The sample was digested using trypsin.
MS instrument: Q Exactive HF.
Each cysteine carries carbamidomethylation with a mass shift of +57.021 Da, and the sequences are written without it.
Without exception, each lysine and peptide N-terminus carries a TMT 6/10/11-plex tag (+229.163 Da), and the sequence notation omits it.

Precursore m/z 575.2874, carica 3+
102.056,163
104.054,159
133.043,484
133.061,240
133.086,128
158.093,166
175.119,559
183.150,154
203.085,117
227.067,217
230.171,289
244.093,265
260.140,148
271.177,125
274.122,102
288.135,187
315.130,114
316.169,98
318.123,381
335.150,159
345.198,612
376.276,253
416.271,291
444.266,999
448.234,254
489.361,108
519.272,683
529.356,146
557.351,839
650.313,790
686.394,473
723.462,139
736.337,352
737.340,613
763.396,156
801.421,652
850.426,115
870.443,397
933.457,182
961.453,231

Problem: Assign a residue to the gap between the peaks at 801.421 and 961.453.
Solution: That is a gap of 160.032, so it matches cysteine (C) with carbamidomethylation (residue mass 160.031).

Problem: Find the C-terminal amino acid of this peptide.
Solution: Arginine, i.e. R.

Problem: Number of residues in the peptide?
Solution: A total of 12 residues.

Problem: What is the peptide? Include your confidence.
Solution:
1. DVIEDCLMALCR (99%)

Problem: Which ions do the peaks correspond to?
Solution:
y1	175.119
y2	335.150
y3	448.234
y4	519.272
y4^2	260.140
y5	650.313
y6	763.396
b1	345.198
b2	444.266
b3	557.351
b4	686.394
b5	801.421
b6	961.453
y1-NH3	158.093
y2-NH3	318.123
a2	416.271
a3	529.356
a6	933.457
int. MA	203.085
int. CL	274.122
int. LMA	316.169
imm E	102.056
imm M	104.054
imm C(cam)	133.043
cleaved tag	230.171

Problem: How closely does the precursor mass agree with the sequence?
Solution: Theoretical m/z = 575.2841, thus error = +5.7 ppm.

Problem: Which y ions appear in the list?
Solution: y1, y2, y3, y4, y5 and y6.

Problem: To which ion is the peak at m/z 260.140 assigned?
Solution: m/z 260.140 represents y4^2, namely the last 4 residues (ALCR), charge 2+.